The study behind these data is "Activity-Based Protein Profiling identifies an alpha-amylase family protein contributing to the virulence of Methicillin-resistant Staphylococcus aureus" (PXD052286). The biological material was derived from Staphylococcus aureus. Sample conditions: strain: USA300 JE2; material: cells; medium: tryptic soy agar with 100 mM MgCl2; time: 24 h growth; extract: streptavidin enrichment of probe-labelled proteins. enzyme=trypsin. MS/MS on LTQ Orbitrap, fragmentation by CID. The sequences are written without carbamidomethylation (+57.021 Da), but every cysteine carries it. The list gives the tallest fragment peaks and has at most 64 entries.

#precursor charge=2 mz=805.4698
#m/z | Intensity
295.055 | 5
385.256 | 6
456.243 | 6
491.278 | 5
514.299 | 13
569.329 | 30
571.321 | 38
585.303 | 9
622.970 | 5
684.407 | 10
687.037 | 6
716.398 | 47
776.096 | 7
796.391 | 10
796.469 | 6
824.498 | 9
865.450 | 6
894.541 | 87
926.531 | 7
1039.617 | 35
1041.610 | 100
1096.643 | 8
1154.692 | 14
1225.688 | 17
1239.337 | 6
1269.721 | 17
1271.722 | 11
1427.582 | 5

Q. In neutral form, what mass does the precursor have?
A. It comes to 1608.925 Da, via (m/z − 1.00728) × 2.

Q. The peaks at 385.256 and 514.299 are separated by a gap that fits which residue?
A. The two peaks differ by 129.043; this matches glutamate (E), residue mass 129.043.

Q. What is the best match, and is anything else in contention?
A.
1. GGIIDIFPLIGEPIR (secure, 99%)

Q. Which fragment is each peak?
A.
- y3, 385.26
- b5, 456.24
- y4, 514.30
- b6, 569.33
- y5, 571.32
- y6, 684.41
- b7, 716.40
- parent-H2O^2, 796.47
- y8, 894.54
- b9, 926.53
- b10, 1039.62
- y9, 1041.61
- b11, 1096.64
- y10, 1154.69
- b12, 1225.69
- y11, 1269.72

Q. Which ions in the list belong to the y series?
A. y3, y4, y5, y6, y8, y9, y10 and y11.

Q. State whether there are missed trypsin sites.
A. Missed sites: 0.

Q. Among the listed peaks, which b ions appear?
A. b5, b6, b7, b9, b10, b11 and b12.

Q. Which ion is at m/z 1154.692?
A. m/z: 1154.692 | Ion: y10 | Description: the last 10 residues (IFPLIGEPIR), charge 1+